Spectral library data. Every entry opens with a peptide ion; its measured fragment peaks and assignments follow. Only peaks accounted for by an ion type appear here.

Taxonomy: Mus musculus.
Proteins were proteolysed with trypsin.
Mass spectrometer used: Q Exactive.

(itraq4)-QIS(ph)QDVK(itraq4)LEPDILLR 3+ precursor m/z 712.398
145.1092	43	tag ion
158.0923	12	y(1)-NH3+
175.1190	84	y(1)+
213.0870	15	internal-PD
245.1722	15	a(1)+
271.1766	12	y(2)-NH3+
273.1675	54	b(1)+
326.1710	11	internal-PDI
386.2517	17	b(2)+
455.2733	10	b(3)-H3PO4+
514.3715	100	y(4)+
535.3164	35	b(7)-H3PO4++
583.3364	9	b(4)-H3PO4+
591.8597	8	b(8)-H3PO4++
614.3987	10	internal-VK(itraq4)LE
620.8901	19	y(9)++
656.3795	24	b(9)-H3PO4++
670.4254	72	y(10)++
679.7365	27	prec-H3PO4+++
698.3582	49	b(5)-H3PO4+
726.4509	82	y(6)+
762.4180	24	b(11)-H3PO4++
826.4774	22	y(13)-H3PO4++
855.4918	23	y(7)+
968.5790	26	y(8)+
Confidence: confident

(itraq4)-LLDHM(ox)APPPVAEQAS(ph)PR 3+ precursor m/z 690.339
101.0713	7	imm(Q)
110.0716	65	imm(H)
112.0872	18	imm(R-NH3)
145.1083	17	tag ion
158.0925	7	y(1)-NH3+
167.1180	20	internal-PP-CO
169.1336	20	internal-PV-CO
175.1190	43	y(1)+
195.1132	14	internal-PP
197.1286	8	internal-PV
272.1721	71	y(2)+
312.1857	83	b(4)++
385.7039	100	b(5)++
421.2222	53	b(6)++
468.7485	16	y(9)-H3PO4++
469.7472	18	b(7)++
486.3049	66	b(3)+
517.2746	63	y(10)-H3PO4++
540.2897	13	y(5)-H3PO4+
595.3684	17	a(4)+
623.3652	46	b(4)+
669.3337	23	y(6)-H3PO4+
706.4000	19	b(5)-CH4SO+
740.3696	35	y(7)-H3PO4+
770.3976	19	b(5)+
839.4362	13	y(8)-H3PO4+
936.4899	59	y(9)-H3PO4+
1033.5457	41	y(10)-H3PO4+
1130.5933	12	y(11)-H3PO4+
Confidence: confident

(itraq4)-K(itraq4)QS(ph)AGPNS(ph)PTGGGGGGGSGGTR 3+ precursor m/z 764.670
112.0873	12	imm(R-NH3)
175.1191	31	y(1)+
212.1033	18	internal-PN
307.6977	17	b(3)-H3PO4++
343.2158	24	b(4)-H3PO4++
371.7265	40	b(5)-H3PO4++
477.2745	50	b(7)-H3PO4++
534.2637	12	y(6)+
537.7487	13	y(14)++
545.3630	11	b(2)+
560.7722	18	b(8)-H3PO4++
572.2603	17	y(15)-H3PO4++
591.2856	18	y(7)+
614.3859	28	b(3)-H3PO4+
648.3059	27	y(8)+
685.4240	28	b(4)-H3PO4+
705.3248	24	y(9)+
742.4471	44	b(5)-H3PO4+
762.3502	36	y(10)+
819.3682	49	y(11)+
876.3923	100	y(12)+
953.5406	34	b(7)-H3PO4+
977.4379	46	y(13)+
1074.4945	61	y(14)+
1143.5076	15	y(15)-H3PO4+
1257.5544	12	y(16)-H3PO4+
Confidence: confident

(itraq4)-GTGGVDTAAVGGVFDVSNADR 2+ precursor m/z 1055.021
112.0870	5	imm(R-NH3)
120.0810	10	imm(F)
158.0925	9	y(1)-NH3+
174.1346	13	a(1)+
175.1190	90	y(1)+
202.0820	4	internal-SN
202.1294	11	b(1)+
273.1193	10	y(2)-NH3+
275.1830	10	a(2)+
303.1790	14	b(2)+
360.1997	22	b(3)+
389.2274	13	a(4)+
399.2113	5	b(4)-H2O+
417.2217	94	b(4)+
458.2009	11	y(4)-NH3+
488.2958	44	a(5)+
516.2905	42	b(5)+
562.2590	14	y(5)+
613.3058	10	b(6)-H2O+
631.3173	100	b(6)+
661.3264	80	y(6)+
714.3536	29	b(7)-H2O+
732.3644	25	b(7)+
775.4083	5	a(8)+
785.3909	18	b(8)-H2O+
803.4018	39	b(8)+
874.4406	36	b(9)+
923.4169	10	y(8)+
973.5083	5	b(10)+
1119.5055	4	y(11)-NH3+
1136.5328	32	y(11)+
1235.5953	14	y(12)+
1236.6010	16	y(12)+ iso1
1306.6311	14	y(13)+
1377.6680	14	y(14)+
Confidence: confident